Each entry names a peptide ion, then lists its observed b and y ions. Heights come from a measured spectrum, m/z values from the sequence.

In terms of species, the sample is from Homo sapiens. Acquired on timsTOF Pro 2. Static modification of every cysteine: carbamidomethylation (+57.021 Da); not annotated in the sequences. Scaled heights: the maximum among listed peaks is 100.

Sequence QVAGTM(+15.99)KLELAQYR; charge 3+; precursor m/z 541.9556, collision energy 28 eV
338.182	100	y_2
466.241	70	y_3
510.795	40	y_8^2
537.278	55	y_4
584.313	37	y_9^2
650.362	55	y_5
663.348	83	y_11^2
698.866	93	y_12^2
779.405	77	y_6
892.489	35	y_7
1020.584	57	y_8

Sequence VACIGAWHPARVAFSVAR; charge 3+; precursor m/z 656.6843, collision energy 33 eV
331.143	10	b_3
432.257	42	y_4
453.269	100	y_8^2
488.788	59	y_9^2
537.314	45	y_10^2
605.844	47	y_11^2
650.362	26	y_6
698.883	84	y_12^2
734.402	28	y_13^2
749.430	36	y_7
762.913	96	y_14^2
819.455	27	y_15^2
899.470	11	y_16^2
934.989	28	y_17^2
1073.621	10	y_10

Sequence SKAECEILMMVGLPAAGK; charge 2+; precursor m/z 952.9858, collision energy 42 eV
275.171	50	y_3
287.171	39	b_3
443.261	100	y_5
556.345	9	y_6
576.245	7	b_5
613.367	23	y_7
705.287	34	b_6
712.435	7	y_8
818.371	7	b_7
843.476	30	y_9
931.455	15	b_8
974.516	21	y_10
1062.496	7	b_9
1087.600	24	y_11
1193.536	7	b_10
1292.605	15	b_11
1329.727	16	y_13
1349.626	9	b_12
1462.710	15	b_13
1618.800	25	y_15

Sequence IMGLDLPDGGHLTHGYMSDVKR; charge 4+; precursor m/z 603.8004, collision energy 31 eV
245.132	33	b_2
302.153	46	b_3
402.282	96	y_3
530.264	46	b_5
546.766	67	y_9^2
604.341	58	y_5
643.348	14	b_6
722.362	89	y_12^2
735.382	88	y_6
779.383	70	y_14^2
836.897	17	y_15^2
855.428	38	b_8
885.423	32	y_16^2
898.445	30	y_7
912.450	17	b_9
941.965	100	y_17^2
955.467	74	y_8
999.479	36	y_18^2
1092.526	13	y_9
1193.573	70	y_10
1306.657	61	y_11
1443.716	39	y_12

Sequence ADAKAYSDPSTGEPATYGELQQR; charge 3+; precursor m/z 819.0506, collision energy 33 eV
303.178	25	y_2
431.236	29	y_3
447.227	22	y_7^2
457.241	6	b_5
497.751	14	y_8^2
503.727	27	b_10^2
544.320	37	y_4
554.251	14	b_11^2
581.796	100	y_10^2
582.762	32	b_12^2
620.304	14	b_6
646.318	27	y_11^2
647.283	23	b_13^2
673.363	15	y_5
695.810	18	b_14^2
707.336	18	b_7
730.384	45	y_6
731.328	34	b_15^2
781.852	14	b_16^2
817.394	14	y_15^2
822.363	40	b_8
863.384	30	b_17^2
891.894	8	b_18^2
893.448	38	y_7
956.416	28	b_19^2
994.495	23	y_8
999.956	15	y_18^2
1006.448	7	b_10
1012.958	45	b_20^2
1065.532	6	y_9
1107.495	15	b_11
1162.585	42	y_10
1164.517	16	b_12
1293.559	32	b_13
1348.649	15	y_12
1449.697	8	y_13

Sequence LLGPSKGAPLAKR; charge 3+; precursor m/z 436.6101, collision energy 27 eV
244.171	26	y_4^2
284.197	21	b_3
292.698	55	y_5^2
303.214	15	y_2
374.251	36	y_3
420.774	80	y_8^2
487.335	34	y_4
512.817	32	y_10^2
541.327	46	y_11^2
567.356	6	b_12^2
584.388	95	y_5
597.870	74	y_12^2
655.425	25	y_6
712.446	100	y_7
724.435	23	b_8
840.541	33	y_8
927.573	37	y_9

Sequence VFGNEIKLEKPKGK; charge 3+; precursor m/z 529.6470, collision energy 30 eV
215.145	11	y_4^2
332.229	22	y_3
429.282	52	y_4
464.303	11	y_8^2
557.377	100	y_5
585.366	51	y_10^2
642.388	26	y_11^2
670.898	12	y_12^2
686.420	26	y_6
744.433	63	y_13^2
799.504	63	y_7
927.599	22	y_8
1040.683	23	y_9
1169.725	27	y_10